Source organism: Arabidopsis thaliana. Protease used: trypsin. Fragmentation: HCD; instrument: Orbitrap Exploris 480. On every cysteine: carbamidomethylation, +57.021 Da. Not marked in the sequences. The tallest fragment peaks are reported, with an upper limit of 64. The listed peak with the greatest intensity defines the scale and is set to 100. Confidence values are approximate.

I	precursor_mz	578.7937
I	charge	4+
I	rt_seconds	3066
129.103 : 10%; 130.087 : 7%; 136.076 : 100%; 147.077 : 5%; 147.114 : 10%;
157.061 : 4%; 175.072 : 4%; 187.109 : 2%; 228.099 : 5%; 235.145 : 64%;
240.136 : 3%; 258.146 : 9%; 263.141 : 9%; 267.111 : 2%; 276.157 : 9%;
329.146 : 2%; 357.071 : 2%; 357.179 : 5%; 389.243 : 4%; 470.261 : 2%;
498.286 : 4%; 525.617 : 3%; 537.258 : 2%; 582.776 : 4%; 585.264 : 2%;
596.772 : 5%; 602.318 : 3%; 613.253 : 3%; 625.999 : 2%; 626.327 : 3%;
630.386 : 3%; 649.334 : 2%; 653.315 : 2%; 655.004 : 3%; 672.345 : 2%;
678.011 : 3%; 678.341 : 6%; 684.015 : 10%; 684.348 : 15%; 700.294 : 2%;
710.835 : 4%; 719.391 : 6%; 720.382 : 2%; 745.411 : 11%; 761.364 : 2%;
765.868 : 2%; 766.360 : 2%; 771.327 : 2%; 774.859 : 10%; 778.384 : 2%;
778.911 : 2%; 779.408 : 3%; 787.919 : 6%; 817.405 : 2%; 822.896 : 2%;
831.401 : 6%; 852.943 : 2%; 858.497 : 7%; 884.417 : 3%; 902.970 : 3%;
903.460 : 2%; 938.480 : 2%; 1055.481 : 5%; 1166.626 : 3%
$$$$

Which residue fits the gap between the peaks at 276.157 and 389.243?
Observed difference: 113.086. Matching residue: leucine or isoleucine (L/I). Residue mass: 113.084.

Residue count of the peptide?
21 residues in total.

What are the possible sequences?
{"YVSSATEHSAIGNHIDQLIEK": 0.99}

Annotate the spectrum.
136.076 [immonium Y], 235.145 [a2], 684.348 [y19(3+)+i], 745.411 [y6], 129.103 [y1-18], 684.015 [y19(3+)], 147.114 [y1], 258.146 [y2-18], 263.141 [b2], 276.157 [y2], 858.497 [y7], 130.087 [y1-17], 787.919 [y14(2+)], 719.391 [y13(2+)], 357.179 [internal-IDQ], 147.077 [internal-SS-28], 175.072 [internal-SS], 389.243 [y3], 157.061 [internal-SS-18], 498.286 [y8(2+)], 655.004 [y18(3+)], 626.327 [y17(3+)+i], 630.386 [y5], 1166.626 [y10], 902.970 [y16(2+)], 779.408 [y14-17(2+)], 525.617 [y14(3+)], 602.318 [y16(3+)], 625.999 [y17(3+)], 938.480 [y17(2+)], 187.109 [internal-VS], 470.261 [internal-IDQL], 778.911 [y14-18(2+)], 267.111 [internal-EH]

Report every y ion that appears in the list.
y1, y2, y3, y5, y6, y7, y8, y10, y13, y14, y16, y17, y18 and y19.